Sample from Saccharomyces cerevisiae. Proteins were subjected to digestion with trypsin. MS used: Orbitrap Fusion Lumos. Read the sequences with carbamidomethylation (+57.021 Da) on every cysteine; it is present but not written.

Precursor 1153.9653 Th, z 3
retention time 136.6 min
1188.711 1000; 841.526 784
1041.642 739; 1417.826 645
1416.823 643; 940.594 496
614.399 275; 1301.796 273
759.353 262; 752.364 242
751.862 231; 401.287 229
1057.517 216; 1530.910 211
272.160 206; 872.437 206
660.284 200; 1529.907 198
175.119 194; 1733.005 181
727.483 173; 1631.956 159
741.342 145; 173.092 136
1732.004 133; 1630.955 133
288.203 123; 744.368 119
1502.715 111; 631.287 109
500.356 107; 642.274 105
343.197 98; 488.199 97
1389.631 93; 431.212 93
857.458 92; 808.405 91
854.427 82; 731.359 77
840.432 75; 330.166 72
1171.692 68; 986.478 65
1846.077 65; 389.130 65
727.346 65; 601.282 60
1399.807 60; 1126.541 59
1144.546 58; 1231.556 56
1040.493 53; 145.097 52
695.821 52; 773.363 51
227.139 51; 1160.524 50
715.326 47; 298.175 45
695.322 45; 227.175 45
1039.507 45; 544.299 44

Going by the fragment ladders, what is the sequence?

Neutral precursor mass: 3458.874 Da, from m/z 1153.9653 at charge 3+.

Reading the y ions from the C-terminus, with water plus a proton (19.018) as the start:
y1 175.119: +156.101 = R
y2 288.203: +113.084 = L/I
y3 401.287: +113.084 = L/I
y4 500.356: +99.069 = V
y5 614.399: +114.043 = N
y6 727.483: +113.084 = L/I
y7 841.526: +114.043 = N
y8 940.594: +99.068 = V
y9 1041.642: +101.048 = T
y10 1188.711: +147.069 = F
y11 1301.796: +113.085 = L/I
y12 1416.823: +115.027 = D
y13 1529.907: +113.084 = L/I
y14 1630.955: +101.048 = T
y15 1732.004: +101.049 = T
From the end of the y ladder to the whole peptide (MH+): 1727.88 = an open gap

Reading the b ions from the N-terminus, with a proton (1.007) as the start:
b2 173.092: +172.085 = possibly A + T
b3 272.160: +99.068 = V
b4 343.197: +71.037 = A
b? 660.284: +317.087 = an open gap
b? 759.353: +99.069 = V
b? 872.437: +113.084 = L/I
b? 986.478: +114.041 = N
b? 1057.517: +71.039 = A
b? 1144.546: +87.029 = S
b? 1389.631: +245.085 = possibly M + N
b? 1502.715: +113.084 = L/I

b 1502.715 plus y 1732.004 differs from the neutral mass plus two protons by 226.17 = a gap consistent with L/I + L/I

What the steps support is (172.085 Da)VA(317.087 Da)VLNAS(245.085 Da)L(226.17 Da)TTLDLFTVNLNVLLR; they leave the rest open. L stands for leucine or isoleucine, which have the same mass.

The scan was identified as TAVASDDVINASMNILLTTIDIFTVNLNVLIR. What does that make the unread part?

Gap 172.085 -> TA (172.085)
Gap 317.087 -> SDD (317.086)
Gap 245.085 -> MN (245.083)
Gap 226.17 -> LL (226.168)
Calculated mass 3458.869 Da; observed 3458.874 Da.

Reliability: 99%
Annotation: 145.097 a2 | 173.092 b2 | 175.119 y1 | 227.175 internal-IL | 272.160 b3 | 288.203 y2 | 330.166 internal-TID | 343.197 b4 | 389.130 internal-ASDD | 401.287 y3 | 431.212 internal-TTID | 500.356 y4 | 614.399 y5 | 642.274 b7-H2O | 660.284 b7 | 727.483 y6 | 731.359 a8 | 741.342 b8-H2O | 759.353 b8 | 841.526 y7 | 854.427 b9-H2O | 872.437 b9 | 940.594 y8 | 986.478 b10 | 1039.507 b11-H2O | 1040.493 b11-NH3 | 1041.642 y9 | 1057.517 b11 | 1126.541 b12-H2O | 1144.546 b12 | 1171.692 y10-NH3 | 1188.711 y10 | 1301.796 y11 | 1389.631 b14 | 1399.807 y12-NH3 | 1416.823 y12 | 1417.826 y12 iso1 | 1502.715 b15 | 1529.907 y13 | 1530.910 y13 iso1 | 1630.955 y14 | 1631.956 y14 iso1 | 1732.004 y15 | 1733.005 y15 iso1